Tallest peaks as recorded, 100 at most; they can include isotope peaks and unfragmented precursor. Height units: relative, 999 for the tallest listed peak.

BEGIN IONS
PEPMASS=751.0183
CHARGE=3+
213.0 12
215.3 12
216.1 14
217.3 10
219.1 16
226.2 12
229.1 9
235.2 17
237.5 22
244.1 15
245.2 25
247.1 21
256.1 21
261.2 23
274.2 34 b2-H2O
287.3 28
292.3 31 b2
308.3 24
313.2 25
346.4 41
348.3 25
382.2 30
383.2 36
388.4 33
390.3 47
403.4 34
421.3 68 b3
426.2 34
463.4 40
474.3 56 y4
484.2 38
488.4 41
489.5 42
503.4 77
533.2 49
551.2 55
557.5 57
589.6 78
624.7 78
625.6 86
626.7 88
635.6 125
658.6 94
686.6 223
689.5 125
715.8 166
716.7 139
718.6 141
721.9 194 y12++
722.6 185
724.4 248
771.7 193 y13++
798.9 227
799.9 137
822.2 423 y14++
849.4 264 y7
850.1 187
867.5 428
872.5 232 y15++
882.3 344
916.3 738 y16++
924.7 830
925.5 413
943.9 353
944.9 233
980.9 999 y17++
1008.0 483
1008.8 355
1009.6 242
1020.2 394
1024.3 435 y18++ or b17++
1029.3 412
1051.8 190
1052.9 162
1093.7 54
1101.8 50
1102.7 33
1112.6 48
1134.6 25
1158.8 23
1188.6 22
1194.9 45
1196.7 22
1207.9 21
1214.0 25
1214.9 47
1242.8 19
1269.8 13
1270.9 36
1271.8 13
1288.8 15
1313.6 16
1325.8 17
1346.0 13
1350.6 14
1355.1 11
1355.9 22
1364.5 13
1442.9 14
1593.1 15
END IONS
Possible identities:
- (cam)-FSESTTVFTGQC(cam)FIDRNGK - 50%
- FSE(cam)STTVFTGQC(cam)FIDRNGK - 20%
The doubt is over which residue is modified.
Precursor neutral mass: 2250.033 Da

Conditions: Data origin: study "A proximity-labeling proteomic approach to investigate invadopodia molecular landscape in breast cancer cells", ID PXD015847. In terms of species, the sample is from Homo sapiens. Sample details: strain: MDA-MB-231; material: cells; extract: avidin pulldown of biotinylated proteins. The protein sample was treated with trypsin for digestion. Analysis was carried out on LTQ Orbitrap Velos. Fragment m/z values are accurate only to about 0.5.